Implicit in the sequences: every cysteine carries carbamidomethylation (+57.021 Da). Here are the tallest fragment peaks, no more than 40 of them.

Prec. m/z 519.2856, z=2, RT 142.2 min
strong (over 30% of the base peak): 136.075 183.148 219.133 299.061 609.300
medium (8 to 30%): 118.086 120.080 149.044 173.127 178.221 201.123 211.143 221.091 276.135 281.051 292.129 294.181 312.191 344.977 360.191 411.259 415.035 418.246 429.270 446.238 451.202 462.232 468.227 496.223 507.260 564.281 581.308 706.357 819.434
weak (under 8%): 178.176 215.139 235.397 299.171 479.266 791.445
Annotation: {"118.086": "y1", "219.133": "y2", "429.270": "y4", "221.091": "b2", "292.129": "b3", "496.223": "b5", "609.300": "b6", "706.357": "b7", "819.434": "b8", "201.123": "y2-H2O", "411.259": "y4-H2O", "581.308": "a6", "791.445": "a8", "183.148": "internal-LP-CO", "211.143": "internal-LP", "215.139": "internal-IT", "276.135": "internal-GAF", "294.181": "internal-PIT-H2O", "312.191": "internal-PIT", "120.080": "immonium F", "136.075": "immonium Y"}
Proposed peptide: YGAFGLPITV (prob. 0.99)
Monoisotopic mass: 1036.5593 Da; Explained intensity: 66%; Backbone bonds with an ion: 7 of 9; Source protein: Glutathione S-transferase kappa 1 (GSTK1, Q9Y2Q3); Position in protein: 178-187; Protein's organism: Homo sapiens; Precursor neutral mass: 1036.557 Da

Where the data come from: The sample under study is from Homo sapiens. The sample: material: retinal pigment epithelium, organelle-enriched fraction; clinical group: no AMD (Minnesota Grading System stage 1). Enzymatic digestion was performed using trypsin. What were the spectra measured on? Orbitrap Fusion Lumos.